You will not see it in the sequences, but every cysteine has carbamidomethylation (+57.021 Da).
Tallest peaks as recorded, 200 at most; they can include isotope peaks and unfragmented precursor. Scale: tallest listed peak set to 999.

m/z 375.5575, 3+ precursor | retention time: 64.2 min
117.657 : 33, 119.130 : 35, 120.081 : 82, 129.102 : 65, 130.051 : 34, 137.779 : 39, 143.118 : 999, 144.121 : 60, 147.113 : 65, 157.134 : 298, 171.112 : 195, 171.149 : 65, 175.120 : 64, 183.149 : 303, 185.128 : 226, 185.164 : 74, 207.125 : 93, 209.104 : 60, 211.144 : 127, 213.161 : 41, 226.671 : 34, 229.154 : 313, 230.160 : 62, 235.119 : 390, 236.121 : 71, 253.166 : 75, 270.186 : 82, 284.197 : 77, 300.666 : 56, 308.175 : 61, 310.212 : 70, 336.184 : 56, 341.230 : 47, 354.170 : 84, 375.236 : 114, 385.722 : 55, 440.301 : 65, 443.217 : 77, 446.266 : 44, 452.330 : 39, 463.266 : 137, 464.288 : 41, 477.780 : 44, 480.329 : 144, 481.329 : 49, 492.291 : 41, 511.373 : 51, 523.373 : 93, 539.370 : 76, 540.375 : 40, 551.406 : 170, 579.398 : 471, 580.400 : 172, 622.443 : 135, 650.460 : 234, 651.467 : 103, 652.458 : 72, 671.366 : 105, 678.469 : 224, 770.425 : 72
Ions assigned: y2 (229.154) | y4 (463.266) | y5++ (300.666) | y6 (671.366) | y6++ (336.184) | y7 (770.425) | y7++ (385.722) | y9++ (477.780) | b2 (171.112) | y2-H2O (211.144) | a2 (143.118) | internal ALV (284.197) | internal AHPH (443.217) | a2 M+1 (144.121) | y2 M+1 (230.160)
Candidate: GLALVAHPHPL
Confidence: 99%
Modifications: none
Theoretical neutral mass: 1123.6502 Da
Precursor error: +0.4 ppm
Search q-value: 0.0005
From protein: Hydrolase of the alpha/beta superfamily (Rmet_0226, Q1LRW4)
Position in protein: 31-41
Precursor neutral mass: 1123.651 Da

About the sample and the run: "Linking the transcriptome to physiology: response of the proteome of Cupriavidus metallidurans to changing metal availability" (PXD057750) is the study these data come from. The sample was sourced from Cupriavidus metallidurans CH34. The sample: medium: Tris-buffered mineral salt medium with sodium gluconate. Proteolytic enzyme: trypsin. The measurements used Orbitrap Exploris 480 as the mass spectrometer and HCD for fragmentation.